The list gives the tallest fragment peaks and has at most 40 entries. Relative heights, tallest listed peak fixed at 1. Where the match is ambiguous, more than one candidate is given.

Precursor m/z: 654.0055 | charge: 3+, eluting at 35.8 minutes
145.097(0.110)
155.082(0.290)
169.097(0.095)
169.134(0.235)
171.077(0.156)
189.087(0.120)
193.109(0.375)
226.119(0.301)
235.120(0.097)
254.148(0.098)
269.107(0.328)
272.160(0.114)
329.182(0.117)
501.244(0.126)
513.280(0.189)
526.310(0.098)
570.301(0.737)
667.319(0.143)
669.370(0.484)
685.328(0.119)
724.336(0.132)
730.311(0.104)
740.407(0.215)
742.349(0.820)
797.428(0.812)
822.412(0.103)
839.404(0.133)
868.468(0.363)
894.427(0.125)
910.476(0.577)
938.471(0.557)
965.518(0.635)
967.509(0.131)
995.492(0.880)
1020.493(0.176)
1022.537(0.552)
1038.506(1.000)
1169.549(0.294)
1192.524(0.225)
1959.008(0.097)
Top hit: RGETGPSGPVGPAGAVGPRGPS - 0.99
PTMs: none; Chemical formula: C82H134N28O28; Monoisotopic mass: 1958.9922 Da; Explained intensity: 67%; Bond coverage: 12 of 21; Organism: Homo sapiens
Labelled peaks: 155.08 = int(GP); 169.10 = int(PA); 226.12 = int(GPA); 254.15 = int(GPV); 501.24 = b5+; 513.28 = y5+; 570.30 = y6+; 667.32 = b7-H2O+; 669.37 = y7+; 685.33 = b7+; 724.34 = b8-H2O+; 740.41 = y8+; 742.35 = b8+; 797.43 = y9+; 839.40 = b9+; 868.47 = y10+; 910.48 = a10+; 938.47 = b10+; 965.52 = y11+; 995.49 = b11+; 1022.54 = y12+

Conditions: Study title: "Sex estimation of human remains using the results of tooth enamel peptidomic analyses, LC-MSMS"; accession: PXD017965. In terms of species, the sample is from Homo sapiens. Sample details: material: tooth enamel (archaeological remains). Prep note: protease digestion skipped. Analysis was carried out on Q Exactive.